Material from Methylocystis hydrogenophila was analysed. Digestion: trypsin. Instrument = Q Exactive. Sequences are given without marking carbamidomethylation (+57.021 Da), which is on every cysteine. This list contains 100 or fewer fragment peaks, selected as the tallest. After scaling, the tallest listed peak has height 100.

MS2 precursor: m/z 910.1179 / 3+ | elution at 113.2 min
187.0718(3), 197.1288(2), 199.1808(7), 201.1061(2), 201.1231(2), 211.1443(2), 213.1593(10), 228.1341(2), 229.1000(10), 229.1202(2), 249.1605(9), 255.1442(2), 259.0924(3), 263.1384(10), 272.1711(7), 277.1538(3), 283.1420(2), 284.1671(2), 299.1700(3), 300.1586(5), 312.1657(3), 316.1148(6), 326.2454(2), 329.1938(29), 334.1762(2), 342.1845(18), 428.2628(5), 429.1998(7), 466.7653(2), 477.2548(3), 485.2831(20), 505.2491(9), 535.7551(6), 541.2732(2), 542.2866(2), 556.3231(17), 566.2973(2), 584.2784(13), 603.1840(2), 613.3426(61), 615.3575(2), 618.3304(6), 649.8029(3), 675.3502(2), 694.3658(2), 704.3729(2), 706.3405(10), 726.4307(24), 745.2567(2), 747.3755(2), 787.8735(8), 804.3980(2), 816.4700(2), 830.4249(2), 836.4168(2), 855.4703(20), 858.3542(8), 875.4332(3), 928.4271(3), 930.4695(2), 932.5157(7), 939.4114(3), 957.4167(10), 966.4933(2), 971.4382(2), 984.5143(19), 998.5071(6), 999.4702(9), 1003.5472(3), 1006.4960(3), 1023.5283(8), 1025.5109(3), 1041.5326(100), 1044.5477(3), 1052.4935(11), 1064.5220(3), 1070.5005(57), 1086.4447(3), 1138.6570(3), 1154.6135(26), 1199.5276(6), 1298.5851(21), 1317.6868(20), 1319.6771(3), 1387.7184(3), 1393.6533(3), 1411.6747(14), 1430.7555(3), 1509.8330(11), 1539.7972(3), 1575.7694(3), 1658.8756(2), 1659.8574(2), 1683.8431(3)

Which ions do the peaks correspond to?
m/z 272.1711: y2 +PR
m/z 329.1938: y3 +G
m/z 428.2628: y4 +V
m/z 485.2831: y5 +G
m/z 556.3231: y6 +A
m/z 613.3426: y7 +G
m/z 726.4307: y8 +I
m/z 855.4703: y9 +E
m/z 984.5143: y10 +E
m/z 1041.5326: y11 +G
m/z 1154.6135: y12 +I
m/z 1317.6868: y13 +Y
m/z 1430.7555: y14 +L
m/z 1658.8756: y16 +PM
m/z 213.1593: b2 +IV
m/z 326.2454: b3 +I
m/z 928.4271: b9
m/z 999.4702: b10 +A
m/z 1070.5005: b11 +A
m/z 1298.5851: b13 +PM
m/z 1411.6747: b14 +L
m/z 255.1442: y2-NH3
m/z 312.1657: y3-NH3
m/z 966.4933: y10-H2O
m/z 1023.5283: y11-H2O
m/z 1052.4935: b11-H2O
m/z 1393.6533: b14-H2O
m/z 187.0718: int GE
m/z 201.1061: int PM-CO
m/z 228.1341: int AGV
m/z 229.1000: int PM
m/z 249.1605: int LY-CO
m/z 259.0924: int EE
m/z 277.1538: int LY
m/z 299.1700: int IGAG
m/z 300.1586: int IGE
m/z 316.1148: int EDA
m/z 334.1762: int YIG
m/z 342.1845: int PML
m/z 429.1998: int IGEE
m/z 505.2491: int PMLY
m/z 618.3304: int PMLYI
m/z 675.3502: int PMLYIG

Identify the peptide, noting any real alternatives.
IVIGEGDEDAAPMLYIGEEIGAGVGPR
Confidence: 0.99

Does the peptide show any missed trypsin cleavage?
Zero missed sites.